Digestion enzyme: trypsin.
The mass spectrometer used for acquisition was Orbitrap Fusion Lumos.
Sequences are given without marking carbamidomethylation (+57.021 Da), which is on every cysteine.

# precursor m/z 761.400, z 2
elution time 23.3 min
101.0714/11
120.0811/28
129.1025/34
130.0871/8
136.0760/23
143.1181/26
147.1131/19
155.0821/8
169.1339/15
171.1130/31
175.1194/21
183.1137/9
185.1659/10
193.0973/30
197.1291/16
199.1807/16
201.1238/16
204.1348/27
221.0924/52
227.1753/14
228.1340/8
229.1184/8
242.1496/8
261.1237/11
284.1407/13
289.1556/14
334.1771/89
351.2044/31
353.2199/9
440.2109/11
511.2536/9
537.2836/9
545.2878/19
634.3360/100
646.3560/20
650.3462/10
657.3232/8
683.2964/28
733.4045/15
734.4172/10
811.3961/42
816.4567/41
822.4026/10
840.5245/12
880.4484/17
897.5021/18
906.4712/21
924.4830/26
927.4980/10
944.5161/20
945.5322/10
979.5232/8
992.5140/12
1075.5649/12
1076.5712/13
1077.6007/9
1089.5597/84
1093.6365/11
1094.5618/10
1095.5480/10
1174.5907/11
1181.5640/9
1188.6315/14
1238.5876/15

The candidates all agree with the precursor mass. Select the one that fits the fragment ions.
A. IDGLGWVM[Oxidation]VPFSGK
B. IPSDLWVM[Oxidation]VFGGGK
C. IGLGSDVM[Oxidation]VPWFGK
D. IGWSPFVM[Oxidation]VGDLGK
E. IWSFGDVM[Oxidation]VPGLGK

C, namely IGLGSDVM[Oxidation]VPWFGK.

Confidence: fairly high
Marked peaks:
120.0811: imm. F
129.1025: y1-H2O
130.0871: y1-NH3
143.1181: a2
147.1131: y1
171.1130: b2
204.1348: y2
228.1340: internal-GLG
334.1771: y3-NH3
351.2044: y3
537.2836: y4
634.3360: y5
733.4045: y6
880.4484: y7
1174.5907: y11-CH4SO
1181.5640: y10
1238.5876: y11